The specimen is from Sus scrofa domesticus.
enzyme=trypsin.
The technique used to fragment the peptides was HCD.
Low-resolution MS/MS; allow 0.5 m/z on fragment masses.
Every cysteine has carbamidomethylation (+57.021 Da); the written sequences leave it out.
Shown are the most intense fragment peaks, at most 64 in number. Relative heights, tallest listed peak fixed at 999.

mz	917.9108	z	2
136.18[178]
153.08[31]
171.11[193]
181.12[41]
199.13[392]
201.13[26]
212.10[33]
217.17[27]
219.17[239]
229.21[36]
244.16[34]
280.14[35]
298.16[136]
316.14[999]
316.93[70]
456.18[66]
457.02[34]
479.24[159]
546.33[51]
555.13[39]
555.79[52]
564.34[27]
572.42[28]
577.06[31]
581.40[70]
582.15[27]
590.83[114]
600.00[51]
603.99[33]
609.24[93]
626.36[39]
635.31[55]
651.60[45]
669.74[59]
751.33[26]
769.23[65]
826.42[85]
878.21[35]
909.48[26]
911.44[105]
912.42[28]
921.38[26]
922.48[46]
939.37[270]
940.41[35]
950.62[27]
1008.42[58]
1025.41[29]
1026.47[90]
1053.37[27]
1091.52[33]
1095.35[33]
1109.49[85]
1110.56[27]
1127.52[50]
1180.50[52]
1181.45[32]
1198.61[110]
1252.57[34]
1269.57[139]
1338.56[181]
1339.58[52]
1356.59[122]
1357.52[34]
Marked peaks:
ion	m/z
y2	219.17
y3	316.14
y4	479.24
b2	244.16
b5	609.24
b6	769.23
b7	826.42
b8	939.37
b9	1026.47
b10	1127.52
b11	1198.61
b12	1269.57
b13	1356.59
y2-H2O	201.13
y3-H2O	298.16
b6-H2O	751.33
b8-H2O	921.38
b8-NH3	922.48
b9-H2O	1008.42
b10-H2O	1109.49
b11-H2O	1180.50
b11-H2O++	590.83
b12-NH3	1252.57
b13-H2O	1338.56
a5	581.40
a8	911.44
immonium Y	136.18
b8 M+1	940.41
b13 M+1	1357.52
Interpretation: DQNNHCGISTAASYPTV (99%)
Modified residues: only the fixed ones | Elemental formula: C75H115N23O29S | Precursor mass error: +6.5 ppm | Bond coverage: 12 of 16 | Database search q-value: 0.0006 | Measured neutral mass: 1833.807 Da | Stretches of unproven order: D1-Q2, N3-H5, T16-V17